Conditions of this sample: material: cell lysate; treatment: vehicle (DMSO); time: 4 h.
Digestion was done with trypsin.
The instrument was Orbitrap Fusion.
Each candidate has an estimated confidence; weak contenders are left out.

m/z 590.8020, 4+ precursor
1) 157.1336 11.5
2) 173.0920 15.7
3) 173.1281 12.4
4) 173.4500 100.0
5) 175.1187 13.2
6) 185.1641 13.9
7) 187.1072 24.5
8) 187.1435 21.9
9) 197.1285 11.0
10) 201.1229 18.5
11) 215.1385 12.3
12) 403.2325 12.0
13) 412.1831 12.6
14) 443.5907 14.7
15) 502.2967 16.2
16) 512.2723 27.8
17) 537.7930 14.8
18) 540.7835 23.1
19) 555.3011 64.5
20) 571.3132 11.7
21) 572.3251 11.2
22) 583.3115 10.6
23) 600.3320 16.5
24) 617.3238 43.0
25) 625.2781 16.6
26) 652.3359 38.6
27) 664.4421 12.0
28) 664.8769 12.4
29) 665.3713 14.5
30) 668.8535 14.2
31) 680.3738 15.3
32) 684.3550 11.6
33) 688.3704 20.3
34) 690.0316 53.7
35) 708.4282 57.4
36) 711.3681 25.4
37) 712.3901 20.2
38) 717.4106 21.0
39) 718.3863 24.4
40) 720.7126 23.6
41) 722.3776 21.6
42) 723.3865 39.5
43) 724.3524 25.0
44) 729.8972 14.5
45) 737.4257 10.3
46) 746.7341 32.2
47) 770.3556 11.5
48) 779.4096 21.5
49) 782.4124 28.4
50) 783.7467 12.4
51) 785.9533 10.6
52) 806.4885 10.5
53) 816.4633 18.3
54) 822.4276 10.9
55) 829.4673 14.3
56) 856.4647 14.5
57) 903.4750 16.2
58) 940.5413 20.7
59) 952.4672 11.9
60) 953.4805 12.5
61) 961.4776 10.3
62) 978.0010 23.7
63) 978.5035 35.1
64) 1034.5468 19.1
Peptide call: no confident match
Precursor neutral mass: 2359.179 Da